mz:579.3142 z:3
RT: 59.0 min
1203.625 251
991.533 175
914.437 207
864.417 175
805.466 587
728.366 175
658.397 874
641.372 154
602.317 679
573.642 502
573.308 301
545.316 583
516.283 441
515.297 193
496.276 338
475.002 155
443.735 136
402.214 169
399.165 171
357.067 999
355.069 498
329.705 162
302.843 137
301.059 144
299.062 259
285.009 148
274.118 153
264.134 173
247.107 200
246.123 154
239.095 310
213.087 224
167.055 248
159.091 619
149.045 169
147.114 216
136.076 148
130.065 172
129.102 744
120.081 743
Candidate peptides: {"QYKIPDWFLNRQK": "almost certain, 99%"}
Formula: C82H122N22O20
Assignments: 147.114 -> y1; 545.316 -> y4; 658.397 -> y5; 329.705 -> y5^2+; 805.466 -> y6; 496.276 -> y7^2+; 1203.625 -> y9; 602.317 -> y9^2+; 129.102 -> y1-18; 641.372 -> y5-17; 274.118 -> b2-18; 402.214 -> b3-18; 515.297 -> b4-18; 516.283 -> b4-17; 728.366 -> b6-17; 914.437 -> b7-17; 264.134 -> a2; 573.308 -> prec-18^3+; 573.642 -> prec-17^3+; 213.087 -> int. PD; 399.165 -> int. PDW; 120.081 -> imm. F; 136.076 -> imm. Y; 159.091 -> imm. W

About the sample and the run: Sampled organism(s): Mus musculus. The study asks which proteins bind ARAF in NRAS-mutated mouse melanoma cells. Endogenous ARAF was immunoprecipitated from ARAF-only cells (BRAF and CRAF double knockout, 5 replicates) and from control cells with shRNA knockdown of ARAF (4 replicates). The immune complexes were compared by label-free quantitative LC-MS/MS. Experimental condition: strain: NRAS-mutated mouse melanoma cells; material: cultured melanoma cells; medium: HAM F-12 with 10% fetal bovine serum; extract: anti-ARAF immunoprecipitation, on-bead tryptic digest. The protease here was trypsin. MS2 spectra: HCD, acquired on Q Exactive HF-X.